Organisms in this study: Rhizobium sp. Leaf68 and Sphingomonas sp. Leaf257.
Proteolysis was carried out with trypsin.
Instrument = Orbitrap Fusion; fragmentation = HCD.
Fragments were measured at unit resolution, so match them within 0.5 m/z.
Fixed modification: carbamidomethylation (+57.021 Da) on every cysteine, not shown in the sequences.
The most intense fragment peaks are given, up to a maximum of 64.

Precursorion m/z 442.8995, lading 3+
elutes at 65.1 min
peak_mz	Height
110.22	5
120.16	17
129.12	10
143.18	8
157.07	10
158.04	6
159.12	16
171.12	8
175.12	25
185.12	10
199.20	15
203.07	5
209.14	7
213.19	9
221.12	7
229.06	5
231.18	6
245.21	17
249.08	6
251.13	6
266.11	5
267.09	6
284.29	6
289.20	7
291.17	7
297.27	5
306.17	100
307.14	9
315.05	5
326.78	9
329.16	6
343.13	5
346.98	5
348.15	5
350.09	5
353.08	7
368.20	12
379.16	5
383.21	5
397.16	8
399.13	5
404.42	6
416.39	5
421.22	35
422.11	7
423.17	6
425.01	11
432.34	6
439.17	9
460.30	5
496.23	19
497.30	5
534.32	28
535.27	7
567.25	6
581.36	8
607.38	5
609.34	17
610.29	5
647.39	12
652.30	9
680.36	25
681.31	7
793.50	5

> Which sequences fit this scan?
TEHAGIALLDMR, very high

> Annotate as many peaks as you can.
110.22 is immonium H, 157.07 is y1-H2O, 175.12 is y1, 213.19 is b2-H2O, 231.18 is b2, 289.20 is y2-NH3, 306.17 is y2, 368.20 is b3, 397.16 is b8++, 416.39 is y7++, 421.22 is y3, 422.11 is y3 13C, 439.17 is b4, 496.23 is b5, 497.30 is b5 13C, 534.32 is y4, 535.27 is y4 13C, 609.34 is b6, 610.29 is b6 13C, 647.39 is y5, 680.36 is b7, 681.31 is b7 13C, 793.50 is b8

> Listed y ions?
y1, y2, y3, y4, y5 and y7.

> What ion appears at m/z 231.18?
m/z 231.18 is due to b2, that is, the first 2 residues (TE), charge 1+.

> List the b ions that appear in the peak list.
b2, b3, b4, b5, b6, b7 and b8.

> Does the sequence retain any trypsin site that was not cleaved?
Count: 0.